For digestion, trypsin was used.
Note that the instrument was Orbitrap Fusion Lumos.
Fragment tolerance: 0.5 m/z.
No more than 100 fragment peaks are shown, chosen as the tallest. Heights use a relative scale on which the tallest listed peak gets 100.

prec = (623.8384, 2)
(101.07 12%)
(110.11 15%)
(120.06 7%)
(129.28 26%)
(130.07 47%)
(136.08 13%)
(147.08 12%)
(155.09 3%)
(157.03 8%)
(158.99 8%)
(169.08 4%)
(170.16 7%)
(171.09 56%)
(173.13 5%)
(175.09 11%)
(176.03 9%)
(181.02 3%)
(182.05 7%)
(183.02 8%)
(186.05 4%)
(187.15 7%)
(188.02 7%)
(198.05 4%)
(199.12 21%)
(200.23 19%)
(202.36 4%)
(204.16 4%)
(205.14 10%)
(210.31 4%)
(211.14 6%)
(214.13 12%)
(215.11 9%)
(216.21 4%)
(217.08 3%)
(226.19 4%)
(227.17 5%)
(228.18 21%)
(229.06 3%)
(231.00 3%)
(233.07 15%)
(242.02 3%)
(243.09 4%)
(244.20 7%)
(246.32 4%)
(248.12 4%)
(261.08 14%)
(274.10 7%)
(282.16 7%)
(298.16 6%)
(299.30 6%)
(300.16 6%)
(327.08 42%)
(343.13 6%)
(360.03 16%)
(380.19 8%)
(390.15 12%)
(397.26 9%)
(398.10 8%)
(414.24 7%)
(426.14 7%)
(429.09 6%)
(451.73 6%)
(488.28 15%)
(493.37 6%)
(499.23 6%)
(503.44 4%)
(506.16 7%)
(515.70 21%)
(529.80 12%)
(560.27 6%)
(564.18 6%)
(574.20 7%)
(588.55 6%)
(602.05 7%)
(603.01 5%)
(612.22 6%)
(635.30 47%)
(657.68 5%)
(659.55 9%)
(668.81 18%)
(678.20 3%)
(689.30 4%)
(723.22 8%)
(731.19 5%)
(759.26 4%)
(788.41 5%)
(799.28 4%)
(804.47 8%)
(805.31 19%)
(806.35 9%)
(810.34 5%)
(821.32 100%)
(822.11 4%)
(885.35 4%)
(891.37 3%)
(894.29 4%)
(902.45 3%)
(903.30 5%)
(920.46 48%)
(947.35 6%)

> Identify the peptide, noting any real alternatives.
VVQVWFQNAR (high)

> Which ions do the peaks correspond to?
F immonium (120.06) | W immonium (158.99) | a2 (171.09) | y1 (175.09) | b2-H2O (181.02) | b2 (199.12) | y2-H2O (228.18) | b3 (327.08) | y3-NH3 (343.13) | y3 (360.03) | y4 (488.28) | y5 (635.30) | y6 (821.32) | y7 (920.46)